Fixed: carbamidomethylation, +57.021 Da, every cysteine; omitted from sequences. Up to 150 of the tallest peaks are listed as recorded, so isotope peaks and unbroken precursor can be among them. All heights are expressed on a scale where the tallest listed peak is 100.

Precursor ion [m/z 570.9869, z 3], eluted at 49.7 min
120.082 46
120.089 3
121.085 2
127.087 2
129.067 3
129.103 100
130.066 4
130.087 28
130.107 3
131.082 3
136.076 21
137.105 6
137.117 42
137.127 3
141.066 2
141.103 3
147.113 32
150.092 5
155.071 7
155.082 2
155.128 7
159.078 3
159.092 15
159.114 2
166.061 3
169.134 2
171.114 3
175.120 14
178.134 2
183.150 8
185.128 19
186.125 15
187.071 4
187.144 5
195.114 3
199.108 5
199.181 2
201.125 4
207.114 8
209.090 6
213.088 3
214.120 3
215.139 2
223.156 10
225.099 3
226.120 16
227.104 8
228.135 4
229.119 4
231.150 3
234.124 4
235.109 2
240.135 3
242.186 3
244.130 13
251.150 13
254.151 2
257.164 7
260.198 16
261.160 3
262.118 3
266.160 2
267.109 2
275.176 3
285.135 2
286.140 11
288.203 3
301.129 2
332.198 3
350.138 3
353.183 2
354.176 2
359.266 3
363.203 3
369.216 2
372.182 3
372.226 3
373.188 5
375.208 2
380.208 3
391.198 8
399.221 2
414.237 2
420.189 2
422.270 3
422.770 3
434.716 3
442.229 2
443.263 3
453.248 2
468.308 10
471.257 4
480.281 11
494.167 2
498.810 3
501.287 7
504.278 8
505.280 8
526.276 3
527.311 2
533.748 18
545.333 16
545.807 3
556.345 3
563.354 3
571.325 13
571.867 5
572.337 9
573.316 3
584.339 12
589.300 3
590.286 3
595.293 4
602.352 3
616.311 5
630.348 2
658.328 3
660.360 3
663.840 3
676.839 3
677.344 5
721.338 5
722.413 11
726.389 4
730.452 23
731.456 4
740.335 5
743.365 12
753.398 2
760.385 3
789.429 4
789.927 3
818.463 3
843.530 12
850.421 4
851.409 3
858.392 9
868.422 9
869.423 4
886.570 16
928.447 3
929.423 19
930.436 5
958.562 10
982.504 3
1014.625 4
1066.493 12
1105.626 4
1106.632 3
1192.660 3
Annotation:
120.082 → immonium F
121.085 → immonium F isotope
129.103 → y1-H2O
130.087 → y1-NH3
130.107 → y1-H2O isotope
147.113 → y1
226.120 → b2-H2O
227.104 → b2-NH3
242.186 → y2-H2O
244.130 → b2
260.198 → y2
286.140 → int DLG
350.138 → int SFD
359.266 → y3
363.203 → int KFS
372.226 → b3
391.198 → int DKF
414.237 → int DLGK
422.270 → y8++
422.770 → y8++ isotope
434.716 → b7++
501.287 → b4-H2O
545.333 → y5
589.300 → b5-NH3
726.389 → b13++
730.452 → y7
731.456 → y7 isotope
753.398 → b6
843.530 → y8
850.421 → b7-H2O
851.409 → b7-NH3
868.422 → b7
869.423 → b7 isotope
958.562 → y9
1105.626 → y10
1106.632 → y10 isotope
1192.660 → y11
Call: KDKFSFDLGKGEVIK
Match confidence: confident
Molecular formula: C79H127N19O23 | Mass error: +2.1 ppm | Share of listed intensity explained: 40% | Protein's organism: Homo sapiens | Precursor neutral mass: 1709.939 Da

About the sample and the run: Source organism: Homo sapiens. Recorded for this sample: material: cultured colon cancer cells; method: Q Exactive LC-MS/MS. Proteins were cut into peptides with trypsin. Fragmentation used: HCD.